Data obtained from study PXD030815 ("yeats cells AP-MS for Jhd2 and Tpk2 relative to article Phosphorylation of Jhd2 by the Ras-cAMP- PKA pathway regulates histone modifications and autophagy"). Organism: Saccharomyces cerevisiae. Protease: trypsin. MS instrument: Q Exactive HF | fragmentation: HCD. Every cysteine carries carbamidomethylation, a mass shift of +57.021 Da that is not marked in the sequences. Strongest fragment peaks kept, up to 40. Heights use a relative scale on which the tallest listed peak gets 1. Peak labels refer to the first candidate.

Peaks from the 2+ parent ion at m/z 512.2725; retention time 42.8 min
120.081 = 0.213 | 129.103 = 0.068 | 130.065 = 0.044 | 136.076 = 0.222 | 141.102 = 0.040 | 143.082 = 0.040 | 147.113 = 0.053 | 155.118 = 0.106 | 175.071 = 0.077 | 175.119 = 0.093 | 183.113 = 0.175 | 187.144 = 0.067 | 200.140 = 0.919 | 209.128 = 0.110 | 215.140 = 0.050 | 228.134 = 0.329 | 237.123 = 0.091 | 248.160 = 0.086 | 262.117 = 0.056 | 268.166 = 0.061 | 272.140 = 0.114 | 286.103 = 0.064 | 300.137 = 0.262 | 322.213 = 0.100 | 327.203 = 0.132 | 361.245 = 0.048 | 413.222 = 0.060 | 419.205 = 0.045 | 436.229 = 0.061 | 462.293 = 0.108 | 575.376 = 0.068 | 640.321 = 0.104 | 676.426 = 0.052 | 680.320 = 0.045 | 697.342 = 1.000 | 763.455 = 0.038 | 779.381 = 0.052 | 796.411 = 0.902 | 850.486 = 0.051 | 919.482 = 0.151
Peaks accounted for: 120.081 is Imm-F, 175.119 is y1, 200.140 is a2, 228.134 is b2, 262.117 is int(FN), 327.203 is b3, 419.205 is y3-NH3, 436.229 is y3, 640.321 is y5, 680.320 is y6-NH3, 697.342 is y6, 779.381 is y7-NH3, 796.411 is y7
Proposed sequence: NLVGGFFNR
Conf.: high, 99%
Competing matches: none in contention
Elemental formula: C47H70N14O12
Theoretical neutral mass: 1022.5298 Da
Error: +0.7 ppm
Explained intensity: 62%
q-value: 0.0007
Measured neutral mass: 1022.530 Da